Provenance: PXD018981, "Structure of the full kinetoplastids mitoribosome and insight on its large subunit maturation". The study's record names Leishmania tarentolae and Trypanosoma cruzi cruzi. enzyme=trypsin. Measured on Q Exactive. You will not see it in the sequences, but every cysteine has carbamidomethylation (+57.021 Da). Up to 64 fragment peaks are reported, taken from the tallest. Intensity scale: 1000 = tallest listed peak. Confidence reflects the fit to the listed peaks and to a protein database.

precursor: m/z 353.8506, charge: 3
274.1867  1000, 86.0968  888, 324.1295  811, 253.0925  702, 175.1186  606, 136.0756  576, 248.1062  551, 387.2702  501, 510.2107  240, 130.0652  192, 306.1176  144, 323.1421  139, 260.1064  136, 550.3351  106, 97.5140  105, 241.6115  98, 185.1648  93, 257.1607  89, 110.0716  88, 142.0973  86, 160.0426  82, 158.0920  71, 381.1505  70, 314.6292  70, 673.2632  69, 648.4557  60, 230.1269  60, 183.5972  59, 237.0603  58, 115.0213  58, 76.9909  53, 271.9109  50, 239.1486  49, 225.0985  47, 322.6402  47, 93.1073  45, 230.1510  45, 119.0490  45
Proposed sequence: DHAWYIVR
Posterior probability: 0.99
PTMs: none; Formula: C50H70N14O12; Theoretical neutral mass: 1058.5298 Da; Intensity explained: 72%; Cleavages seen: 6 of 7; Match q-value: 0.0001; Precursor neutral mass: 1058.530 Da; Residues whose order the peaks leave open: D1-H2
Ions assigned:
- 86.0968: imm(L/I)
- 110.0716: imm(H)
- 136.0756: imm(Y)
- 158.0920: y1-NH3
- 175.1186: y1
- 225.0985: a2
- 253.0925: b2
- 257.1607: y2-NH3
- 274.1867: y2
- 306.1176: b3-H2O
- 324.1295: b3
- 387.2702: y3
- 510.2107: b4
- 550.3351: y4